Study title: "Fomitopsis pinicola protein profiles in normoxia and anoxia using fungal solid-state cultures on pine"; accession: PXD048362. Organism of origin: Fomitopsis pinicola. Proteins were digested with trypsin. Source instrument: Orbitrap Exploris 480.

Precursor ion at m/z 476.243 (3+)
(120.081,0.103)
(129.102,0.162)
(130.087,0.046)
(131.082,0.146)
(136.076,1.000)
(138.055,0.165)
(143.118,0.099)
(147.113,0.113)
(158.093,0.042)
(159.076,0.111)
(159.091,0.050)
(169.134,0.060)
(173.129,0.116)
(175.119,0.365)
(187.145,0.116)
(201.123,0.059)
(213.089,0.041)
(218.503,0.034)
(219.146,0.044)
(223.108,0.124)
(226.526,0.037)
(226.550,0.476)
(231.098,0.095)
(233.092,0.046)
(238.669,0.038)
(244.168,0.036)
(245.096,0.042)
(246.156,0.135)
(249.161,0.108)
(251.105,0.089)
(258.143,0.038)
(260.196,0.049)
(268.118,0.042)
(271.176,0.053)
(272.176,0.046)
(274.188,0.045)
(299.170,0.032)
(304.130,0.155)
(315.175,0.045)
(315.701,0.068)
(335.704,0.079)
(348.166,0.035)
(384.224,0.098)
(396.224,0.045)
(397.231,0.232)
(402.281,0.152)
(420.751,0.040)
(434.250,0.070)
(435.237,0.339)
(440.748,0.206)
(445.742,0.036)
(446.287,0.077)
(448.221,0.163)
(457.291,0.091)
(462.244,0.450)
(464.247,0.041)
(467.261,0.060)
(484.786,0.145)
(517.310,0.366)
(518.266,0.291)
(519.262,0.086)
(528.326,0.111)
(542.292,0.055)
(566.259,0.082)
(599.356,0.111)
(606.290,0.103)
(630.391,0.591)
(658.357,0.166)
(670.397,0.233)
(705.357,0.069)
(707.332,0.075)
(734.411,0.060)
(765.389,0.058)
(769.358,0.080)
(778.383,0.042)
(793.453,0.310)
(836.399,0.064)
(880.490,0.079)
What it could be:
  RTGFPVYSAPM[Oxidation]GK	0.99
Modifications: oxidation on M11
Elemental formula: C64H99N17O18S
Explained intensity: 28%
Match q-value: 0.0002
Neutral mass: 1425.707 Da
Interpreted peaks: 120.08 is F immonium | 129.10 is y1-H2O | 130.09 is y1-NH3 | 136.08 is Y immonium | 147.11 is y1 | 158.09 is b3^2 | 315.18 is b3 | 384.22 is y4-CH4SO | 434.25 is a4 | 448.22 is y4 | 462.24 is b4 | 519.26 is y5 | 542.29 is y6-CH4SO | 606.29 is y6 | 658.36 is b6 | 705.36 is y7-CH4SO | 769.36 is y7